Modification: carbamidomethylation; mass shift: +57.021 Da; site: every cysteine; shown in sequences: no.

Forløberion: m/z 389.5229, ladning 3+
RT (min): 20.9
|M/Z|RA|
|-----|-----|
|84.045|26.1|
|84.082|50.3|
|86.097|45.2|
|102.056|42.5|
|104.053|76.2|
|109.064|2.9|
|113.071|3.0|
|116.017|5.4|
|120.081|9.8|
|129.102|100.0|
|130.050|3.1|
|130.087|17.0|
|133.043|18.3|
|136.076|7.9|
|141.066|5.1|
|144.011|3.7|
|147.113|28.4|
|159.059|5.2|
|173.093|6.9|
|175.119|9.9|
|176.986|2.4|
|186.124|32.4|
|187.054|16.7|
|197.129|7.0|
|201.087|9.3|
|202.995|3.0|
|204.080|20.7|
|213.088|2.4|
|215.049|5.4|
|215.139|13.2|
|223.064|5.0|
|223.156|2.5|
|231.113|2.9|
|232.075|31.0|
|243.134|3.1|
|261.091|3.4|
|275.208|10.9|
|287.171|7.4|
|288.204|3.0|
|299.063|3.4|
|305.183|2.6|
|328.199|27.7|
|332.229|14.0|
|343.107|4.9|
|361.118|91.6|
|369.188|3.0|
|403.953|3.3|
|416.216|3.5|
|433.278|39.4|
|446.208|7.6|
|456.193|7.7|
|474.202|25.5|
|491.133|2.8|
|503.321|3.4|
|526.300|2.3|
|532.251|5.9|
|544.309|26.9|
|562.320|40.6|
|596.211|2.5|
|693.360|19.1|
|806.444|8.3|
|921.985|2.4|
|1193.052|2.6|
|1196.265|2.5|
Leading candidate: CAELMETGKK (99%)
Modifications: only the fixed ones; Chemical formula: C47H83N13O17S2; Monoisotopic mass: 1165.5471 Da; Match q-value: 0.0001; Source protein: Clathrin light chain (G4VKR5); Protein's organism: Schistosoma mansoni; Neutral mass: 1165.547 Da; Order not fixed by the main ion series: C1-A2
Interpreted peaks:
imm(E-H2O)	84.05
imm(K-NH3)	84.08
imm(L/I)	86.10
imm(E)	102.06
imm(M)	104.05
y1-H2O	129.10
y1-NH3	130.09
a1	133.04
y1	147.11
int. AE-CO	173.09
int. GK	186.12
int. AE	201.09
a2	204.08
int. EL-CO	215.14
b2	232.08
int. EL	243.13
int. ME	261.09
y2	275.21
int. TGK	287.17
y3	332.23
b3-H2O	343.11
b3	361.12
int. ETGK	416.22
y4	433.28
a4	446.21
b4-H2O	456.19
b4	474.20
y5-H2O	544.31
y5	562.32
y6	693.36
y7	806.44

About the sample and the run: Derived from Schistosoma mansoni. Conditions of this sample: material: esophageal fragment; time: adult, 45 days after mouse infection. The protein sample was treated with trypsin for digestion.